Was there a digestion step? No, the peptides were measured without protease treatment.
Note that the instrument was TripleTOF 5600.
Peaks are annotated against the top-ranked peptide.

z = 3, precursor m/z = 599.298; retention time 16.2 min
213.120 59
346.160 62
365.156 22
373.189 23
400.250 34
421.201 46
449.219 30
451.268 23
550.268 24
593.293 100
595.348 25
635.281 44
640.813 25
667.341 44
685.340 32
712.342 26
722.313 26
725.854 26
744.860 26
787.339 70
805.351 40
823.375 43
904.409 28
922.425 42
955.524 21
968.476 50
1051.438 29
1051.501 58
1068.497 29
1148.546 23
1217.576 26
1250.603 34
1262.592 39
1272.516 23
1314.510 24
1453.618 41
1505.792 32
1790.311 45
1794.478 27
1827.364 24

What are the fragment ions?
y3: 346.16
b4: 449.22
b6: 635.28
b7: 722.31
b8: 823.38
b9: 922.43
b10: 1051.44
b12 2+: 640.81
b14 2+: 725.85
y9-H2O: 955.52
b8-H2O: 805.35
b9-H2O: 904.41
b12-H2O: 1262.59
precursor-H2O 3+: 593.29

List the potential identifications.
* (-17.03)-QVTHEGSTVEKTVAPTE - 99%

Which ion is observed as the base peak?
Identity of m/z 593.293: precursor-H2O 3+ - the whole peptide after loss of water.

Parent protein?
Immunoglobulin lambda-1 light chain (P0DOX8), residues 198 to 214 (shared; other genes: 4).

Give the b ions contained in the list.
b4, b6, b7, b8, b9, b10, b12 and b14.